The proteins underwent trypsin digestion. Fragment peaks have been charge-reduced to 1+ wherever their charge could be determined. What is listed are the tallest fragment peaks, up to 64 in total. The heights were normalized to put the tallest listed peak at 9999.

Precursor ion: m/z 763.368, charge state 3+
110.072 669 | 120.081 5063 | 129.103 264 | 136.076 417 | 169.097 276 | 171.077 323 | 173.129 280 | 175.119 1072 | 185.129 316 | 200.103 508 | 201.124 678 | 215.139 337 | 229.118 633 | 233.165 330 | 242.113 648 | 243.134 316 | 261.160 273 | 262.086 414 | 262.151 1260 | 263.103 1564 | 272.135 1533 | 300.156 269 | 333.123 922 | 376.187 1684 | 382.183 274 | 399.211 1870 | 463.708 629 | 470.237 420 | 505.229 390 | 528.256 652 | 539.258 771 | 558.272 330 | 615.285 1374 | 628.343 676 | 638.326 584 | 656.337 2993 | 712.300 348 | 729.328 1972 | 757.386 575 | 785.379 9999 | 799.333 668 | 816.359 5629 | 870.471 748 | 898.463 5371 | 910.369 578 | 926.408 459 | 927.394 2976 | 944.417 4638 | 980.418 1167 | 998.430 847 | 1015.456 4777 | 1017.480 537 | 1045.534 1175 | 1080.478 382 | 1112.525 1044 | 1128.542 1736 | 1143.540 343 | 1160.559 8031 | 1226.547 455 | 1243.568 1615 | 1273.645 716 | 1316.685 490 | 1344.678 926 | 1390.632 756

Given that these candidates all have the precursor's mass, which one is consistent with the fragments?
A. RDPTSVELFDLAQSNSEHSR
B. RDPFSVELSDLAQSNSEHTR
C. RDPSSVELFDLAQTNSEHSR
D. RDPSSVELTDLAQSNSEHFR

A, that is, RDPTSVELFDLAQSNSEHSR. Matched b and y fragment ions: 21 for A, 2 for B, 7 for C and 2 for D.

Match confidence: 99%
Peaks accounted for: b7 = 785.379, b10 = 1160.559, y7 = 816.359, b8 = 898.463, F immonium = 120.081, y9 = 1015.456, y8 = 944.417, b6 = 656.337, y8-NH3 = 927.394, y6 = 729.328, y3 = 399.211, y10 = 1128.542, internal-LFD = 376.187, y11 = 1243.568, internal-FD = 263.103, b2 = 272.135, y5 = 615.285, y2 = 262.151, b9 = 1045.534, y1 = 175.119, b12 = 1344.678, y9-NH3 = 998.430, b5-H2O = 539.258, y12 = 1390.632, a8 = 870.471, b11 = 1273.645, internal-VE-CO = 201.124, a6 = 628.343, H immonium = 110.072, y7-NH3 = 799.333, y4 = 528.256, internal-VE = 229.118, y8-H2O²⁺ = 463.708, b6-H2O = 638.326, a7 = 757.386, internal-AQ = 200.103, a12 = 1316.685, y8-H2O = 926.408, y11-NH3 = 1226.547, b4 = 470.237, internal-ELFD = 505.229, y6-NH3 = 712.300, b10-NH3 = 1143.540, internal-EL-CO = 215.139, internal-LF-CO = 233.165, internal-LA = 185.129, internal-EL = 243.134, y3-NH3 = 382.183, internal-LF = 261.160, internal-DLA = 300.156